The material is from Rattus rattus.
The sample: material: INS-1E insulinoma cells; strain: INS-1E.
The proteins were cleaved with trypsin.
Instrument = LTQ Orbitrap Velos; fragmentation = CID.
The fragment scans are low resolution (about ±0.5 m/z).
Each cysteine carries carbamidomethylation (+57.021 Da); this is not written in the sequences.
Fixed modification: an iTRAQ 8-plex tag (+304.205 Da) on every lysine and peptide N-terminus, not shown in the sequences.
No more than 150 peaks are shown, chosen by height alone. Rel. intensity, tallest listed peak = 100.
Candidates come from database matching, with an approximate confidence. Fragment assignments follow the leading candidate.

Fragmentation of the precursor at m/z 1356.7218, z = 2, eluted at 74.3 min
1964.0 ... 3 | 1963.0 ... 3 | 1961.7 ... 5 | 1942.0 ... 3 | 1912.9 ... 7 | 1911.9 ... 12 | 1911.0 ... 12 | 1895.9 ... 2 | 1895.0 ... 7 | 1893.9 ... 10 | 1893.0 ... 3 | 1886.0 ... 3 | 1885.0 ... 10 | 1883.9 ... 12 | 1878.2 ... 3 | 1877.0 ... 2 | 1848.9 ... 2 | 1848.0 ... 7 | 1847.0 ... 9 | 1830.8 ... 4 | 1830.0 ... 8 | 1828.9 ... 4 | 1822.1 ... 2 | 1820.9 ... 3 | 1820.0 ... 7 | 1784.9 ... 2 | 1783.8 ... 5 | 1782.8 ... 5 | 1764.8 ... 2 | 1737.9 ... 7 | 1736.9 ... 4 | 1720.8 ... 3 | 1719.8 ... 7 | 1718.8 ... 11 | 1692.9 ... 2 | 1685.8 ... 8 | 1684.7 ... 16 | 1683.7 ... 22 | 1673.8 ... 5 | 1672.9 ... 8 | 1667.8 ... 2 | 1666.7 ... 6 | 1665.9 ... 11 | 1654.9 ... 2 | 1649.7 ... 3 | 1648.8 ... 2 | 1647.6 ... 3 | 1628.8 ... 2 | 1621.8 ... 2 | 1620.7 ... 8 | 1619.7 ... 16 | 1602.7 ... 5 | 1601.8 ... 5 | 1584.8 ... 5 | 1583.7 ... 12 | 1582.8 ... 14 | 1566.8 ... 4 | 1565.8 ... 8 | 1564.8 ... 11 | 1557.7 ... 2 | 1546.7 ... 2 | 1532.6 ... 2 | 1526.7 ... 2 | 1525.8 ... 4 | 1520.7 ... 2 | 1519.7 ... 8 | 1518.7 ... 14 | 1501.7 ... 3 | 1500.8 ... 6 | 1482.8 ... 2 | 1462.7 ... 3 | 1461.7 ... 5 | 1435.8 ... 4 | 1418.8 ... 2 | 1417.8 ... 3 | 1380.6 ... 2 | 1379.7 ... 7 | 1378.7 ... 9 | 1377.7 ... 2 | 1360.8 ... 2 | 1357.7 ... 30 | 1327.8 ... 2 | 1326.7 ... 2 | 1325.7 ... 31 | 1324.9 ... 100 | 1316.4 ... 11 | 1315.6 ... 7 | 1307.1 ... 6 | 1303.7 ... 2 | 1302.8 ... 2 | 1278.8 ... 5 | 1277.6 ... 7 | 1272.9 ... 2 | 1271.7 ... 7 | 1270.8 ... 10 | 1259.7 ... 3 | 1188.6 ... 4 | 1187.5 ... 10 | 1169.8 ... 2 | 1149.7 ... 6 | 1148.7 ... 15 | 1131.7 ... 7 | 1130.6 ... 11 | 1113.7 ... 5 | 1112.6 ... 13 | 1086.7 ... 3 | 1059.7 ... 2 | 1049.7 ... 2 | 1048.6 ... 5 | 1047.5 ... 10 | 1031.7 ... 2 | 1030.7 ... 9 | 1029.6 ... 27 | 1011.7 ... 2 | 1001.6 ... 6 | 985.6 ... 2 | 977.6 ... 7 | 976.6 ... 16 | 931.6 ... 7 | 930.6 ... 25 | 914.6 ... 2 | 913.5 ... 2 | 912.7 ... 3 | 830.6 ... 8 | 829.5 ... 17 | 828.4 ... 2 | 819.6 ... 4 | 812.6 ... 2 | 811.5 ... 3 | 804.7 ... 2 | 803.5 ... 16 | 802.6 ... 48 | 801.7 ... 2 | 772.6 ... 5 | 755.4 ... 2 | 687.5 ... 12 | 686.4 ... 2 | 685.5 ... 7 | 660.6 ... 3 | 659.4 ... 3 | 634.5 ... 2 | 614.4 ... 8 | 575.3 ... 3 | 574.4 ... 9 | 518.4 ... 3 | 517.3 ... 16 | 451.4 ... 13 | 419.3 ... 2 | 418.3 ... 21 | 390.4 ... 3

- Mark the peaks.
  451.4: y1 +K
614.4: y2 +Y
685.5: y3 +A
772.6: y4 +S
829.5: y5 +G
976.6: y6 +F
1047.5: y7 +A
1148.7: y8 +T
1277.6: y9 +E
1378.7: y10 +T
1525.8: y11 +M[Oxidation]
1582.8: y12 +G
1683.7: y13 +T
1782.8: y14 +V
1911.0: y15 +Q
418.3: b1 +I
517.3: b2 +V
574.4: b3 +G
687.5: b4 +L
802.6: b5 +D
930.6: b6 +Q
1029.6: b7 +V
1435.8: b11
1564.8: b12 +E
1665.9: b13 +T
1736.9: b14 +A
1883.9: b15 +F
811.5: y5-H2O
1259.7: y9-H2O
1360.8: y10-H2O
1764.8: y14-H2O
1893.0: y15-H2O
1893.9: y15-NH3
912.7: b6-H2O
1011.7: b7-H2O
1112.6: b8-H2O
1169.8: b9-H2O
1417.8: b11-H2O
390.4: a1
659.4: a4
1001.6: a7
1130.6: b8 or y8-H2O
419.3: b1 iso1
518.4: b2 iso1
575.3: b3 iso1
686.4: y3 iso1
803.5: b5 iso1
830.6: y5 iso1
931.6: b6 iso1
977.6: y6 iso1
1030.7: b7 iso1
1048.6: y7 iso1
1149.7: y8 iso1
1278.8: y9 iso1
1379.7: y10 iso1
1526.7: y11 iso1
1583.7: y12 iso1
1684.7: y13 iso1
1783.8: y14 iso1
1885.0: b15 iso1
1895.0: y15-NH3 iso1
1911.9: y15 iso1

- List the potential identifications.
  1. IVGLDQVTGM[Oxidation]TETAFGSAYK (0.99)

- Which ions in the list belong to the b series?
  b1, b2, b3, b4, b5, b6, b7, b11, b12, b13, b14 and b15.

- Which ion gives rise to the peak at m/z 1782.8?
  Assignment for m/z 1782.8: y14, i.e. the last 14 residues (VTGMTETAFGSAYK), charge 1+.

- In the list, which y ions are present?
  y1, y2, y3, y4, y5, y6, y7, y8, y9, y10, y11, y12, y13, y14 and y15.